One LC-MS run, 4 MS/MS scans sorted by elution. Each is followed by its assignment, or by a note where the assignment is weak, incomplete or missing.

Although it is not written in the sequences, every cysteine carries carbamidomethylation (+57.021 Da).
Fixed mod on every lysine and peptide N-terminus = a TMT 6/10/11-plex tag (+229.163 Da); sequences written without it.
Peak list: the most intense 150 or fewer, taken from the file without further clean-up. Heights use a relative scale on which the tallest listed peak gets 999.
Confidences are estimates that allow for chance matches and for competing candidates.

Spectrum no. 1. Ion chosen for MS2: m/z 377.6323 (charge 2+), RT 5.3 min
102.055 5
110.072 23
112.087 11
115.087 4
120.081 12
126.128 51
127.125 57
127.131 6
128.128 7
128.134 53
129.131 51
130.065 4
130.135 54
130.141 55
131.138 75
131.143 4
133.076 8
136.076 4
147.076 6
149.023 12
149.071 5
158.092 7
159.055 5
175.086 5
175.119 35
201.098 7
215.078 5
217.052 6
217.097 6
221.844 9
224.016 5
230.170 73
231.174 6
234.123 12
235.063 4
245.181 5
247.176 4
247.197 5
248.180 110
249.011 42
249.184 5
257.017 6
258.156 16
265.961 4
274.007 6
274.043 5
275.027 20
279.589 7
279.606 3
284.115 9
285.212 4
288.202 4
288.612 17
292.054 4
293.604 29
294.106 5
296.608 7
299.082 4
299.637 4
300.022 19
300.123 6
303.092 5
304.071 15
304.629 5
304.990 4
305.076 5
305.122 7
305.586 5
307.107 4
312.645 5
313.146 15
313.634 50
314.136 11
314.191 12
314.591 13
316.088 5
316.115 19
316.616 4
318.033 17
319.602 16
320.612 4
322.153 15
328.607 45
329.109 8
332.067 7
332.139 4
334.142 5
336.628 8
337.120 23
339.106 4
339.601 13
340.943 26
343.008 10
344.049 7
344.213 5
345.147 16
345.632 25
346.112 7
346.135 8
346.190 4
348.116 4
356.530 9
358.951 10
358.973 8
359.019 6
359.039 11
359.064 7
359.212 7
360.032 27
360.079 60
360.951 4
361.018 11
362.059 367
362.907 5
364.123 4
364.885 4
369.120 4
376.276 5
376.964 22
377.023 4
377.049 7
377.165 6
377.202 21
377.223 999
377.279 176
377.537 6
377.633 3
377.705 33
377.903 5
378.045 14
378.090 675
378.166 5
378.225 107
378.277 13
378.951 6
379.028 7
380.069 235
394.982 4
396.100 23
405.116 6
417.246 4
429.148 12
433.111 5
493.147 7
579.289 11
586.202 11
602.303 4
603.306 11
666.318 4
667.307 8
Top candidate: no peptide assigned

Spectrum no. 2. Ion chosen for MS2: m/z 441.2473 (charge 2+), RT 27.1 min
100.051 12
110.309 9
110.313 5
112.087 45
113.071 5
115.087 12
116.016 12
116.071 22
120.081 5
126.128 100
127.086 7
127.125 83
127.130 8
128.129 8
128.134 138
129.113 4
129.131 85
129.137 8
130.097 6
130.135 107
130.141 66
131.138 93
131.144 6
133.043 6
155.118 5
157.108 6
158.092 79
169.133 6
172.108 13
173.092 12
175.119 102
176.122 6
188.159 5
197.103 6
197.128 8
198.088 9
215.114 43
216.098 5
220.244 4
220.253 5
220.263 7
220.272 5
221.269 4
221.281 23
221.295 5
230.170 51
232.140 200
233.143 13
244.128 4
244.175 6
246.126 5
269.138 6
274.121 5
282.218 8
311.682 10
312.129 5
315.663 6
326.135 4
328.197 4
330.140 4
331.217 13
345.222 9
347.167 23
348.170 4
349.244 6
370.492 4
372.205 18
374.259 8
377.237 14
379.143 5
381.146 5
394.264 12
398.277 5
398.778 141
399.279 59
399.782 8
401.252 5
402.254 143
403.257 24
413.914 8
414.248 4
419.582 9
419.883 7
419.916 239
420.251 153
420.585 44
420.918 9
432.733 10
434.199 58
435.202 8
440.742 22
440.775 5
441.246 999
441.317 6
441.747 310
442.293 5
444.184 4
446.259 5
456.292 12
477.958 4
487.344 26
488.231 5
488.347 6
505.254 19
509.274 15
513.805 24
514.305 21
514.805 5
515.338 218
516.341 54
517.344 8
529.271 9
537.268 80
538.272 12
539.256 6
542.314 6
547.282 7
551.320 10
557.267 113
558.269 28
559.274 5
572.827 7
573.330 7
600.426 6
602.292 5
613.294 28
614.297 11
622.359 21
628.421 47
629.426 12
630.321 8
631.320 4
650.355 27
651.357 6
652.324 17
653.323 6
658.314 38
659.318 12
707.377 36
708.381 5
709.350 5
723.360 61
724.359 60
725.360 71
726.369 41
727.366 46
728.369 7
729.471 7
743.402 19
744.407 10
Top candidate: no reliable match

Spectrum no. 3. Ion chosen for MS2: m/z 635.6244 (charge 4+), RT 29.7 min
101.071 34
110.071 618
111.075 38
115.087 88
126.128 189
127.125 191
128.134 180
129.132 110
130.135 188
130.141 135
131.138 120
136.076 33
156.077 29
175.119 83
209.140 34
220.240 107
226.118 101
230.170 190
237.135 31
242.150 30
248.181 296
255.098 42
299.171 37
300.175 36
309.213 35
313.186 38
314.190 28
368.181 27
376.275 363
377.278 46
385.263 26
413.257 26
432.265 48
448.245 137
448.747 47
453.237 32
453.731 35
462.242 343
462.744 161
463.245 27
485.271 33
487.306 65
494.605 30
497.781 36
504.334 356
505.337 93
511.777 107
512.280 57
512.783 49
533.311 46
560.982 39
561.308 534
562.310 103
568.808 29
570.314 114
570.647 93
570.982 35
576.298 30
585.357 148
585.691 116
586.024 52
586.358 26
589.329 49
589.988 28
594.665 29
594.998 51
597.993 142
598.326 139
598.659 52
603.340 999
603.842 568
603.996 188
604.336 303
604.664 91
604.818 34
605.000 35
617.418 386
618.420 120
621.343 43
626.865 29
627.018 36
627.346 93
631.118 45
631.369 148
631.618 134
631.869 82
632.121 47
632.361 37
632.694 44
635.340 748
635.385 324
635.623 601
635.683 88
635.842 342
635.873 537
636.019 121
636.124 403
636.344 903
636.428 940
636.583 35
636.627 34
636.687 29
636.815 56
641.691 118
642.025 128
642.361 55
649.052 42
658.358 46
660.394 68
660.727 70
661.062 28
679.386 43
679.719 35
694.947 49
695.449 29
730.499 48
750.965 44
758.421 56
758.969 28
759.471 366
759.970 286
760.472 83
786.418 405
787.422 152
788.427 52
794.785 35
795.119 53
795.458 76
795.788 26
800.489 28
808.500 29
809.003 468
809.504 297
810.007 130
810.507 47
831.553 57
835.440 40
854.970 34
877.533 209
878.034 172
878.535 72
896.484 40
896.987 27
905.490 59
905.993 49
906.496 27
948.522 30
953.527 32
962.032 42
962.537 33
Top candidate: EDAKKEYEELLQK
How sure: very weak
What each peak is: 635.623: prec(4+); 635.873: prec(4+)+i; 636.124: prec(4+)+2i; 617.418: y3; 376.275: y1; 504.334: y2; 127.125: tag reporter; 230.170: cleaved tag; 126.128: tag reporter; 603.996: b9(3+); 130.135: tag reporter; 128.134: tag reporter; 631.369: prec-NH3(4+); 130.141: tag reporter; 631.618: prec-NH3(4+)+i; 642.025: b10(3+)+i; 131.138: tag reporter; 618.420: y3+i; 641.691: b10(3+); 129.132: tag reporter; 505.337: y2+i; 631.869: prec-NH3(4+)+2i; 487.306: y2-NH3; 905.490: b9(2+); 642.361: b10(3+)+2i; 905.993: b9(2+)+i; 730.499: y4; 632.121: prec-NH3(4+)+3i; 377.278: y1+i; 631.118: prec-H2O(4+); 679.386: b11(3+); 962.032: b10(2+); 896.484: b9-H2O(2+); 560.982: b8(3+); 679.719: b11(3+)+i; 309.213: y3(2+); 101.071: immonium Q; 136.076: immonium Y; 962.537: b10(2+)+i; 953.527: b10-NH3(2+); 906.496: b9(2+)+2i; 896.987: b9-H2O(2+)+i

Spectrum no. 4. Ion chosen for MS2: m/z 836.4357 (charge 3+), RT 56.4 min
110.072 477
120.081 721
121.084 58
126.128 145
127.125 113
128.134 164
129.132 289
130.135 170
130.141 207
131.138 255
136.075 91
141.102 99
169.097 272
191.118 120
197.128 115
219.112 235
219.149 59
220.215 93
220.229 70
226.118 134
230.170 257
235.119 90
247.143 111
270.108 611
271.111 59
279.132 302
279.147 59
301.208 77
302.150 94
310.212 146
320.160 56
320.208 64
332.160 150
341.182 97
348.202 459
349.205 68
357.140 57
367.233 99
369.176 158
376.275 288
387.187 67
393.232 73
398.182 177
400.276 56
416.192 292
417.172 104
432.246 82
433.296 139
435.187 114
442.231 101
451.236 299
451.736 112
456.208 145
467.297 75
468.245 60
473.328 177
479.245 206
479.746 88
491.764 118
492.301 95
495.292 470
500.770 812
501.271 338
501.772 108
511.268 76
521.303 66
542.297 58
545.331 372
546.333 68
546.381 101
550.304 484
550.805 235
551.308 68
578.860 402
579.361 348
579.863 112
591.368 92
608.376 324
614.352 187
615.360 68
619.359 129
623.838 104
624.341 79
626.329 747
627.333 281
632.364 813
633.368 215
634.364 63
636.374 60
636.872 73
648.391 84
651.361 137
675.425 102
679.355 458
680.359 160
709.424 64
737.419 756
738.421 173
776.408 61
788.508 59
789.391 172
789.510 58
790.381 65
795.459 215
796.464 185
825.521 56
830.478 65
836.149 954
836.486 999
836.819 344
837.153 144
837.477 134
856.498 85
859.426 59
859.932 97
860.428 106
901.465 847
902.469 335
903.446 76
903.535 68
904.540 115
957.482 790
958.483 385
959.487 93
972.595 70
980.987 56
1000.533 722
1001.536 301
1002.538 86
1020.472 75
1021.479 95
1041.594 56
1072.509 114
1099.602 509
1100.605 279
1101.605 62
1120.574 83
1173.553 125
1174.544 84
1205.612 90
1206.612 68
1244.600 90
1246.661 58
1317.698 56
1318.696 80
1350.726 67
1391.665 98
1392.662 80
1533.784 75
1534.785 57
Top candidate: no confident match
Seems to contain ions of: AVGGFDEDLAIFHDIELGK [z=3] - 376.275: y1; 400.276: b2; 433.296: y2; 546.381: y3; 675.425: y4; 776.408: b6; 788.508: y5; 903.535: y6; 1317.698: b11

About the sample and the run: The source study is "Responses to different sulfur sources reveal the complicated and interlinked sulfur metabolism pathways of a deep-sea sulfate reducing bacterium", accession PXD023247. The sample originates from Oceanidesulfovibrio marinus. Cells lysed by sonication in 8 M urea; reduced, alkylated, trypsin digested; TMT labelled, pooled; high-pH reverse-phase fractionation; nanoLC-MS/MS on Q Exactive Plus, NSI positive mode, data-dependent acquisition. Sample details: run type: fraction series; strain: CS1; material: cells. Digested with trypsin. Acquisition: HCD on Q Exactive Plus.